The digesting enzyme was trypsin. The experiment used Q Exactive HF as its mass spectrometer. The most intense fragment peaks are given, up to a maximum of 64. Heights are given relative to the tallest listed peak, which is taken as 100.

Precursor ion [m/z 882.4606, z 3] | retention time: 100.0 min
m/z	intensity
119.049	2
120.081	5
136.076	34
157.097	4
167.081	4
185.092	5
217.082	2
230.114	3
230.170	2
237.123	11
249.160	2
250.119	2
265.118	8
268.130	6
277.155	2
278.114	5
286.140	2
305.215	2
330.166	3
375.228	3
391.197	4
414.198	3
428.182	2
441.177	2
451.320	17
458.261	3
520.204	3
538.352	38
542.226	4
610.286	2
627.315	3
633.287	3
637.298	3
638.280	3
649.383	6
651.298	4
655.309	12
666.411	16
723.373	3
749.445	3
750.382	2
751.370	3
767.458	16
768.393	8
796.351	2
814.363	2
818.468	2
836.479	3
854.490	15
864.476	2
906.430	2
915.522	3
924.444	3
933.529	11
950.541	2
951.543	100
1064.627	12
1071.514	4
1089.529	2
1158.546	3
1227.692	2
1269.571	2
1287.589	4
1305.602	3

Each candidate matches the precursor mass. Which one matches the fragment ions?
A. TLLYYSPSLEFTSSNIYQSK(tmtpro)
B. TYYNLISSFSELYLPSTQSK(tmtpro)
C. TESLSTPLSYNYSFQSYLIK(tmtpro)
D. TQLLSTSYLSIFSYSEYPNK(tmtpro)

The answer is B, TYYNLISSFSELYLPSTQSK(tmtpro). Looking at matched b and y ions, we get 3 for A, 15 for B, 1 for C and 2 for D.

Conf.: high
Assigned peaks:
* 951.543 = y6
* 538.352 = y2
* 136.076 = imm Y
* 451.320 = y1
* 666.411 = y3
* 767.458 = y4
* 854.490 = y5
* 655.309 = b5
* 1064.627 = y7
* 237.123 = a2
* 933.529 = y6-18
* 768.393 = b6
* 265.118 = b2
* 268.130 = internal PST-18
* 649.383 = y3-17
* 278.114 = internal YN
* 185.092 = internal PS
* 120.081 = imm F
* 542.226 = b4
* 157.097 = internal PS-28
* 1287.589 = b11-18
* 1071.514 = b9-18
* 391.197 = internal YNL
* 167.081 = internal PS-18
* 751.370 = b6-17
* 638.280 = b5-17
* 627.315 = a5
* 1158.546 = b10-18
* 1305.602 = b11
* 375.228 = y4-18^2+
* 749.445 = y4-18
* 637.298 = b5-18
* 414.198 = internal PSTQ
* 924.444 = b8-18
* 330.166 = internal SEL
* 230.114 = internal TQ
* 836.479 = y5-18
* 1227.692 = y8
* 441.177 = internal YYN
* 428.182 = b3
* 277.155 = internal LY
* 750.382 = b6-18
* 305.215 = whole tag
* 249.160 = internal LY-28
* 1089.529 = b9
* 250.119 = internal YN-28
* 286.140 = internal PST
* 217.082 = internal SE